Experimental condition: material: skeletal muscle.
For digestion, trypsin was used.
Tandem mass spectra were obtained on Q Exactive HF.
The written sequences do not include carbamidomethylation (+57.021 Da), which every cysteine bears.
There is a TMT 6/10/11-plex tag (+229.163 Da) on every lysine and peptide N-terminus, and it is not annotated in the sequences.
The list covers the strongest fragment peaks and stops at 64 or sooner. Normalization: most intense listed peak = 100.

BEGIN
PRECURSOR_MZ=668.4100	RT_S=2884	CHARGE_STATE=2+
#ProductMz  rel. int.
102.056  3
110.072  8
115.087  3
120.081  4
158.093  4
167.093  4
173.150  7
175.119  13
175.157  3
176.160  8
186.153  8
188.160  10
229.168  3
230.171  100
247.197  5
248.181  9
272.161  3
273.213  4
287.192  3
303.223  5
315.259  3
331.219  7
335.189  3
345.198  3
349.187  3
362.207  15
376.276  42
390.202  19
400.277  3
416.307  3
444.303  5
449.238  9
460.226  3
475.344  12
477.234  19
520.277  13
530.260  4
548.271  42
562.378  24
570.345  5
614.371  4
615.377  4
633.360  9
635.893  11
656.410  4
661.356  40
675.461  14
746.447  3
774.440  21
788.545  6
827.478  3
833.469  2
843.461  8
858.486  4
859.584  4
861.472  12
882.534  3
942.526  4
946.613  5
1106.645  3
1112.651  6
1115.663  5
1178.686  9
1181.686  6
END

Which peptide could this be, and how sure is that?
CSALLSVK - very strong, 99%

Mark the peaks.
m/z 230.17: tag ion
m/z 376.28: y1
m/z 548.27: b3
m/z 661.36: b4
m/z 562.38: y3
m/z 774.44: b5
m/z 390.20: b1
m/z 477.23: b2
m/z 362.21: a1
m/z 675.46: y4
m/z 520.28: a3
m/z 861.47: b6
m/z 475.34: y2
m/z 449.24: a2
m/z 633.36: a4
m/z 843.46: b6-H2O
m/z 788.55: y5
m/z 946.61: y7
m/z 942.53: b7-H2O
m/z 530.26: b3-H2O
m/z 859.58: y6
m/z 746.45: a5
m/z 272.16: internal SAL

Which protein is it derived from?
Titin (Ttn, A2ASS6), residues 5457 to 5464.